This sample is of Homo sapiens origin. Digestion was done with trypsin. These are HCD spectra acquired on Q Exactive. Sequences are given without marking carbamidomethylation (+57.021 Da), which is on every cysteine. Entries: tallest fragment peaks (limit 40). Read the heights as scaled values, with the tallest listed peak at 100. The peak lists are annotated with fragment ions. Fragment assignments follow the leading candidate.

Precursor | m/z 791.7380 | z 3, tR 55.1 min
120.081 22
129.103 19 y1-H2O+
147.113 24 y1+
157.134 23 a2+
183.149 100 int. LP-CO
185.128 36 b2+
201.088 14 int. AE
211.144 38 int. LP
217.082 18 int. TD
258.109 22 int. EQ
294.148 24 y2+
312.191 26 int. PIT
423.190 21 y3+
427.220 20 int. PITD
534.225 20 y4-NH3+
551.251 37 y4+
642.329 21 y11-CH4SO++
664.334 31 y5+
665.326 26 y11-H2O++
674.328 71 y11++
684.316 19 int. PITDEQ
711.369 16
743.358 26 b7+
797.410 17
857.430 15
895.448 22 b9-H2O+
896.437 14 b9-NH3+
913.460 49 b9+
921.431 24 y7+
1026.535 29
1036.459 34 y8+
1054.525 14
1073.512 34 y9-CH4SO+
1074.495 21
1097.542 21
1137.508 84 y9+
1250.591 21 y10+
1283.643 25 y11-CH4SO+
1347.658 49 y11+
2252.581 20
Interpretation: LAEAEQTLGLPITDEQIQEM[Oxidation]K - confident
PTMs: oxidation on M20 | Theoretical neutral mass: 2372.1781 Da | Mass error: +5.9 ppm | Cleavages seen: 13 of 20 | Order not shown by the fragments: L1-A2, E3-T7, L8-G9, E15-Q16